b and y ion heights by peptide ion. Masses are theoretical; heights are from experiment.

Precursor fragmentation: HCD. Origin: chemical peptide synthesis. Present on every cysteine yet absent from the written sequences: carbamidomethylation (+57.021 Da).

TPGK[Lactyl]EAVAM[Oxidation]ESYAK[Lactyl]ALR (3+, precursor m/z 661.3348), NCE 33
-----
    793.457:100 = y6
    630.393:99 = y5
    880.489:79 = y7
    1009.531:63 = y8
    755.393:62 = b7
    826.430:59 = b8
    559.356:58 = y4
    359.240:36 = y3
    656.325:34 = b6
    175.119:31 = y1
    585.288:16 = b5
    413.719:15 = b8^2+
    288.203:13 = y2
    456.245:11 = b4
    378.200:11 = b7^2+
    487.237:10 = b9^2+
    973.466:10 = b9
    1102.509:7 = b10
    328.666:6 = b6^2+
    397.232:5 = y6^2+
    315.700:5 = y5^2+
    1156.567:5 = y9
    199.108:4 = b2
    280.182:3 = y4^2+
    293.148:3 = b5^2+
    1189.541:3 = b11
    1423.641:3 = b13
    1227.604:2 = y10
    256.129:2 = b3
-----

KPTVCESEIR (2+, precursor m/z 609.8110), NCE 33
-----
    175.119:100 = y1
    504.278:61 = y4
    793.351:55 = y6
    892.419:41 = y7
    1090.520:38 = y9
    288.203:37 = y2
    993.467:16 = y8
    417.246:8 = y3
    1044.503:5 = b9
-----

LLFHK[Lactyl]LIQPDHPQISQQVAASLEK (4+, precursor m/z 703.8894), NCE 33
-----
    618.346:100 = y6
    824.503:44 = b6
    547.303:38 = b13^3+
    547.309:38 = y5
    717.414:38 = y7
    711.419:30 = b5
    937.587:28 = b7
    1048.568:28 = b17^2+
    147.113:26 = y1
    276.155:24 = y2
    1065.646:19 = b8
    476.271:17 = y4
    876.993:15 = b14^2+
    820.451:15 = b13^2+
    984.539:14 = b16^2+
    845.473:14 = y8
    227.175:12 = b2
    389.239:11 = y3
    920.509:10 = b15^2+
    651.357:10 = y12^2+
    874.452:10 = y16^2+
    846.467:7 = b22^3+
    412.755:7 = b6^2+
    469.297:6 = b7^2+
    511.303:5 = b4
    1414.784:5 = b11
    388.238:4 = b9^3+
-----

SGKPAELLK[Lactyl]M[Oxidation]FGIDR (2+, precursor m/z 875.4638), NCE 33
-----
    175.119:100 = y1
    460.251:85 = y4
    954.471:43 = y7
    273.156:41 = b3
    1477.772:36 = y12
    607.320:34 = y5
    683.372:26 = b7
    1067.555:26 = y8
    441.246:24 = b5
    370.208:24 = b4
    1180.639:21 = y9
    570.288:19 = b6
    739.390:19 = y12^2+
    1309.682:17 = y10
    754.355:17 = y6
    1380.719:13 = y11
    290.146:12 = y2
    796.456:9 = b8
    145.061:8 = b2
    403.230:8 = y3
-----

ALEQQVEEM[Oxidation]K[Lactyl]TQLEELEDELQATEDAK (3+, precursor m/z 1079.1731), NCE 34
-----
    218.150:100 = y2
    634.304:85 = y6
    147.113:80 = y1
    875.447:76 = y8
    1119.516:73 = y10
    1248.559:70 = y11
    563.267:61 = y5
    442.230:60 = b4
    762.363:59 = y7
    1490.686:57 = y13
    185.128:56 = b2
    669.357:48 = b6
    1361.643:48 = y12
    333.177:30 = y3
    981.463:28 = y17^2+
    688.324:26 = b11^2+
    570.288:25 = b5
-----

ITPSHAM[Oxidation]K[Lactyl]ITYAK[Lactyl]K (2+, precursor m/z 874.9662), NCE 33
-----
    347.229:100 = y2
    767.900:68 = y12^2+
    418.266:23 = y3
    675.858:22 = y10^2+
    147.113:20 = y1
    682.377:18 = y5
    581.329:17 = y4
    818.424:14 = y13^2+
    795.461:14 = y6
    215.139:14 = b2
    954.471:13 = b8
    1534.793:12 = y12
-----

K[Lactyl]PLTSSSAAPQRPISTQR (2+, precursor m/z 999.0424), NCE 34
-----
    411.260:100 = b3
    175.119:79 = y1
    701.394:73 = y6
    898.984:55 = y17^2+
    298.176:30 = b2
    1296.691:28 = b12
    915.478:21 = b9
    1822.966:18 = b17
    850.458:17 = y16^2+
    512.308:17 = b4
    491.257:16 = y4
    743.392:13 = y14^2+
    844.441:13 = b8
    1082.607:12 = y9
    303.178:12 = y2
    793.916:11 = y15^2+
    541.807:10 = y9^2+
    656.360:9 = y12^2+
    699.876:9 = y13^2+
    612.844:8 = y11^2+
    404.225:8 = y3
-----

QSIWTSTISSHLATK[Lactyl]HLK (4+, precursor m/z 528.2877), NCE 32
-----
    597.336:100 = y10^2+
    510.303:85 = y8^2+
    769.457:48 = y6
    704.401:36 = y12^2+
    147.113:34 = y1
    653.878:33 = y11^2+
    329.182:29 = b3
    747.917:25 = y13^2+
    882.541:24 = y7
    698.420:21 = y5
    553.819:17 = y9^2+
    515.261:16 = b4
    216.098:13 = b2
    260.197:10 = y2
    597.372:9 = y4
    1193.664:8 = y10
    616.309:8 = b5
    349.713:7 = y5^2+
    798.441:5 = y14^2+
    1106.632:5 = y9
    655.346:5 = b17^3+
    594.656:4 = y15^3+
    804.389:2 = b7
    857.444:2 = b15^2+
    436.254:2 = y11^3+
    1019.600:2 = y8
-----

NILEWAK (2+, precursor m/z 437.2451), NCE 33
-----
    646.356:100 = y5
    404.229:67 = y3
    147.113:57 = y1
    533.272:49 = y4
    218.150:49 = y2
    228.134:16 = b2
    759.440:13 = y6
    323.682:5 = y5^2+
    341.218:4 = b3
-----